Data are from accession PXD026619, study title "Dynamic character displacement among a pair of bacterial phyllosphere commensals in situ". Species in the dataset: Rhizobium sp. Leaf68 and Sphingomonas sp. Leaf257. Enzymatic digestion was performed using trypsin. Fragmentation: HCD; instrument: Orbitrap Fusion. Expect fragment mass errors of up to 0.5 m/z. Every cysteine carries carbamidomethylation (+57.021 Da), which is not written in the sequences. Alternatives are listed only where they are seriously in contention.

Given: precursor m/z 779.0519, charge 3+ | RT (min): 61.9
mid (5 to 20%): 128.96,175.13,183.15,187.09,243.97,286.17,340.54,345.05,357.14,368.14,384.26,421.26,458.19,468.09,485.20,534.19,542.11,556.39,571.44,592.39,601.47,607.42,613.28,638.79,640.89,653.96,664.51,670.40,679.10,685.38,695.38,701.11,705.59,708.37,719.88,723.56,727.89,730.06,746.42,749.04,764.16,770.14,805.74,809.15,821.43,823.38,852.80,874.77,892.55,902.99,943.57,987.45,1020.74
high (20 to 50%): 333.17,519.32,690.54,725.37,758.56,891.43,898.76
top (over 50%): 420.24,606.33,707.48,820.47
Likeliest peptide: VADAQAGGTDTLTDQALTSVSTGR (confidence 99%)
Elemental formula: C94H159N29O40; Calculated monoisotopic mass: 2334.1299 Da; Precursor mass error: +1.7 ppm; Matched intensity: 53%; Cleavages seen: 16 of 23; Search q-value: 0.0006; Precursor neutral mass: 2334.134 Da; Residues the ladder does not order: V1-D3, A6-G7, T9-D10, L12-T13, D14-Q15, T22-G23
Identified fragments: y1 = 175.13, b3 = 286.17, y3 = 333.17, b4 = 357.14, y4 = 420.24, y4 13C = 421.26, b5 = 485.20, y5 = 519.32, b13²⁺ = 601.47, y6 = 606.33, y6 13C = 607.42, b7 = 613.28, b8 = 670.40, y7 = 707.48, y7 13C = 708.37, y14²⁺ = 725.37, b16²⁺ = 758.56, y8 = 820.47, y8 13C = 821.43, y9 = 891.43, y9 13C = 892.55, b11 = 987.45